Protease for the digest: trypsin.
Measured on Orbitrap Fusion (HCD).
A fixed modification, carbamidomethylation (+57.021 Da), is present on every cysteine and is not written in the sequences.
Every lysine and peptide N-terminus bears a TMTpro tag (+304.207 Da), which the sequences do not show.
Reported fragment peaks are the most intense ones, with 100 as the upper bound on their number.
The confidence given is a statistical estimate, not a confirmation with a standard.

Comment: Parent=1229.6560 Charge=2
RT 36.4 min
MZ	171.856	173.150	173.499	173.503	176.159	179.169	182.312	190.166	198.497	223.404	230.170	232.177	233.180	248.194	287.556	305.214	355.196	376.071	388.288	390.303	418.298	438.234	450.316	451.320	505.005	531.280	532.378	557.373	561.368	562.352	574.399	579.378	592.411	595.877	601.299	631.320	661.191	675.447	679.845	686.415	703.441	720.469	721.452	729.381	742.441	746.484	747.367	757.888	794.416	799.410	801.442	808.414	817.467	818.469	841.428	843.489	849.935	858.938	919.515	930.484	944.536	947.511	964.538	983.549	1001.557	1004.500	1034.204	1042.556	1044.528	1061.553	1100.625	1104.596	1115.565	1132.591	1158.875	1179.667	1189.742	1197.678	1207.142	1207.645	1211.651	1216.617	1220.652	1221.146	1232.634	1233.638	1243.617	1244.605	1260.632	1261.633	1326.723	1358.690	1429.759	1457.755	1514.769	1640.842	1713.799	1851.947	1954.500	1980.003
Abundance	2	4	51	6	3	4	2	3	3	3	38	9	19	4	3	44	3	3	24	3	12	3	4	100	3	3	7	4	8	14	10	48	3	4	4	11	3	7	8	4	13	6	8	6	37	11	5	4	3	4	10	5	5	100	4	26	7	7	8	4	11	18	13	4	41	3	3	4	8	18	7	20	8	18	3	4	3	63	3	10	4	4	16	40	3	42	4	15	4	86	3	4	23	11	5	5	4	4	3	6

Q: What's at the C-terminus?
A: Lysine, K.

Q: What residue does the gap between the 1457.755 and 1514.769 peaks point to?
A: Taking the difference yields 57.014, in agreement with glycine (G), residue mass 57.021.

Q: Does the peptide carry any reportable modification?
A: The answer is no.

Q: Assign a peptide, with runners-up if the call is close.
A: LREDENAEPVGTTYQK
Probability: 99%

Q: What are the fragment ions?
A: 305.214 = cleaved tag, 355.196 = internal PVGT, 390.303 = a1, 418.298 = b1, 451.320 = y1, 557.373 = b2-NH3, 561.368 = y2-H2O, 562.352 = y2-NH3, 574.399 = b2, 579.378 = y2, 631.320 = b8++, 675.447 = a3, 679.845 = b9++, 686.415 = b3-NH3, 703.441 = b3, 729.381 = b10++, 742.441 = y3, 757.888 = b11++, 799.410 = b12-H2O++, 801.442 = b4-NH3, 808.414 = b12++, 818.469 = b4, 843.489 = y4, 849.935 = b13-H2O++, 858.938 = b13++, 919.515 = a5, 930.484 = b5-NH3, 944.536 = y5, 947.511 = b5, 983.549 = y6-H2O, 1001.557 = y6, 1004.500 = b15++, 1044.528 = b6-NH3, 1061.553 = b6, 1100.625 = y7, 1104.596 = a7, 1115.565 = b7-NH3, 1132.591 = b7, 1179.667 = y8-H2O, 1197.678 = y8, 1220.652 = p-H2O++, 1221.146 = p-NH3++, 1233.638 = a8, 1243.617 = b8-H2O, 1244.605 = b8-NH3, 1261.633 = b8, 1326.723 = y9, 1358.690 = b9, 1429.759 = a10, 1457.755 = b10, 1514.769 = b11, 1640.842 = y12

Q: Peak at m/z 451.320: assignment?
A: m/z 451.320 represents y1, namely the last residue (K), charge 1+.

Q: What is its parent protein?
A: Drebrin (Dbn1, Q07266), residues 150 to 165.

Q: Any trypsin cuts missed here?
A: The count is 1, after R2.